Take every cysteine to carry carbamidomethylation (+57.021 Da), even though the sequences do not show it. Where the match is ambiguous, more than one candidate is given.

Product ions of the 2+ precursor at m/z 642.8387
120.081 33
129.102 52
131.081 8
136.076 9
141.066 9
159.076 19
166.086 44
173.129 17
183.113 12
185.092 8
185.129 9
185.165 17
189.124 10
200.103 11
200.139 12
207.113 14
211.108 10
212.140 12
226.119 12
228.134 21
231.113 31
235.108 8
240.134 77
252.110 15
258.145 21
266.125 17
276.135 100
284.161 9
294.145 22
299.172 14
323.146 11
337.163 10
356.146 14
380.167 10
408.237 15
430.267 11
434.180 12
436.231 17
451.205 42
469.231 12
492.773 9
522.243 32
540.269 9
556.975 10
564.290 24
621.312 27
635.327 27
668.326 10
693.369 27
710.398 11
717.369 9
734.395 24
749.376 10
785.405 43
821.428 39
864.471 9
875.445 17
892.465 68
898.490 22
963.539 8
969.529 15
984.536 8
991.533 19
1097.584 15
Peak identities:
mz,ion
166.09,y1
294.15,y2
159.08,b2
258.15,b3
693.37,b7
821.43,b8
892.47,b9
991.53,b10
276.14,y2-H2O
141.07,b2-H2O
240.13,b3-H2O
875.45,b9-NH3
131.08,a2
864.47,a9
963.54,a10
299.17,internal-IAN
323.15,internal-ANH
337.16,internal-HQA
380.17,internal-NHQ
436.23,internal-IANH
451.21,internal-ANHQ
120.08,immonium F
Ranking:
1) GTVIANHQAVQF, very strong
Modified residues: none
Elemental formula: C57H89N17O17
Calculated monoisotopic mass: 1283.6622 Da
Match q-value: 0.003
From protein: Probable medium-chain specific acyl-CoA dehydrogenase 10, mitochondrial (acdh-10, Q22347)
Precursor neutral mass: 1283.663 Da

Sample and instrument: Taxon: Caenorhabditis elegans. Sample details: strain: syp-4::ha(ie29); gfp::cosa-1(meIs8); genotype: HA-tagged SYP-4, GFP-tagged COSA-1; material: meiotic nuclei from germline; time: young adult (48 hours after L1); medium: peptone-enriched nematode growth medium with E. coli OP50; treatment: bait: anti-HA antibody (SYP-4::HA); extract: anti-HA immunoprecipitation, in-gel digestion. Protein digestion was performed with chymotrypsin.